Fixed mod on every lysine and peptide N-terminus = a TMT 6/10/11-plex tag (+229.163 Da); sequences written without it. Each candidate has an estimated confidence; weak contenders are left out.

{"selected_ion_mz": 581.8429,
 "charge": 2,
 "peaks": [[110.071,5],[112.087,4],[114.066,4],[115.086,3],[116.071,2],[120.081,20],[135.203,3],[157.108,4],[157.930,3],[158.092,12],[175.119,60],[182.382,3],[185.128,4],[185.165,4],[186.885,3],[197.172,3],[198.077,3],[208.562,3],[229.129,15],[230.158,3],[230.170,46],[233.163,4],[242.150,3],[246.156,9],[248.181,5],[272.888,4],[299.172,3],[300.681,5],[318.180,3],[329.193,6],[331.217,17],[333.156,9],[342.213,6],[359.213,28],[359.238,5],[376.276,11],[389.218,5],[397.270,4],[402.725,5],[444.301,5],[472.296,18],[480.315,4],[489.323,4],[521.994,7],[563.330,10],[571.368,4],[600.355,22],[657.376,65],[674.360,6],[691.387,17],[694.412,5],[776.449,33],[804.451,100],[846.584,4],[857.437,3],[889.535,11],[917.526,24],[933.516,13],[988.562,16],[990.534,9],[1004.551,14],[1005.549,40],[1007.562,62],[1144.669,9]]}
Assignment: ELQGFIAR, 99%
Mods: only the fixed ones; Theoretical neutral mass: 1161.6709 Da; Precursor error: +0.3 ppm; Intensity explained: 69%; Cleavages seen: 7 of 7; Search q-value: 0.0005; Species: Canis lupus; Precursor neutral mass: 1161.671 Da; Order not shown by the fragments: none
Marked peaks:
* 804.451 = b(5)
* 657.376 = b(4)
* 175.119 = y(1)
* 230.170 = whole tag
* 776.449 = a(5)
* 359.213 = b(1)
* 917.526 = b(6)
* 600.355 = b(3)
* 120.081 = immonium F
* 472.296 = b(2)
* 691.387 = y(6)
* 331.217 = a(1)
* 988.562 = b(7)
* 229.129 = y(2)-NH3
* 158.092 = y(1)-NH3
* 889.535 = a(6)
* 563.330 = y(5)
* 333.156 = int(QGF)
* 246.156 = y(2)
* 342.213 = y(3)-NH3
* 674.360 = y(6)-NH3
* 444.301 = a(2)
* 359.238 = y(3)
* 389.218 = int(GFIA)
* 157.108 = y(1)-H2O
* 112.087 = immonium R-NH3
* 185.128 = int(IA)
* 318.180 = int(GFI)
* 242.150 = int(LQ)
* 299.172 = int(LQG)

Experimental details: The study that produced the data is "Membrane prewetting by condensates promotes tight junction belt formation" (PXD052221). The sample was prepared from Canis lupus familiaris. The sample: strain: MDCK-II. The digesting enzyme was trypsin. Data acquired on Orbitrap Fusion Lumos.